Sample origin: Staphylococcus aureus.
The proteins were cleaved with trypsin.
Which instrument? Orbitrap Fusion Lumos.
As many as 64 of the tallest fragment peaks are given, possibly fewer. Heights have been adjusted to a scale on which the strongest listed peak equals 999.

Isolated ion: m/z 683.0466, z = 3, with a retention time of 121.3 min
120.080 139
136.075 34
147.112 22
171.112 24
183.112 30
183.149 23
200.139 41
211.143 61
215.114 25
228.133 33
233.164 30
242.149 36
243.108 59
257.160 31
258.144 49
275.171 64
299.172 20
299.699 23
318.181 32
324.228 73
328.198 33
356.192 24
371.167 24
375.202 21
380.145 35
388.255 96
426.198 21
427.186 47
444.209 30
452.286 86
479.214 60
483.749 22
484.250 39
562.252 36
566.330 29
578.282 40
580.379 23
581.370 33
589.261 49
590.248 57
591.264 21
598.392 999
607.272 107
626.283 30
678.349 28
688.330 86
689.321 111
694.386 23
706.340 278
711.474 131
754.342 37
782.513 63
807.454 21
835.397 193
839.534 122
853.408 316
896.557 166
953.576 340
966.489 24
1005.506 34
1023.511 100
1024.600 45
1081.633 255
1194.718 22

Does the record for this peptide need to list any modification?
None to report.

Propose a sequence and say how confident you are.
QVTDYVFIGAGGGAIPLLQK (0.99)

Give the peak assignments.
120.080: imm F
136.075: imm Y
147.112: y1
171.112: int. IG
183.149: int. IP-CO
200.139: a2
211.143: int. IP
228.133: b2
242.149: int. LQ
243.108: int. GAGG
257.160: y2-H2O
258.144: y2-NH3
275.171: y2
299.172: int. IGAG
299.699: y5++
318.181: int. FIG
324.228: int. IPL
380.145: int. TDY
388.255: y3
426.198: b4-H2O
427.186: b4-NH3
444.209: b4
452.286: int. PLLQ
479.214: int. VTDY
581.370: y5-NH3
589.261: b5-H2O
590.248: b5-NH3
598.392: y5
607.272: b5
678.349: a6
688.330: b6-H2O
706.340: b6
711.474: y6
782.513: y7
835.397: b7-H2O
839.534: y8
853.408: b7
896.557: y9
953.576: y10
966.489: b8
1005.506: b9-H2O
1023.511: b9
1081.633: y12
1194.718: y13

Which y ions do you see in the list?
y1, y2, y3, y5, y6, y7, y8, y9, y10, y12 and y13.

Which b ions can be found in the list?
b2, b4, b5, b6, b7, b8 and b9.

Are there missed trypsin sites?
No, none.

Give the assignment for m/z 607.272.
What appears at m/z 607.272 is b5, namely the first 5 residues (QVTDY), charge 1+.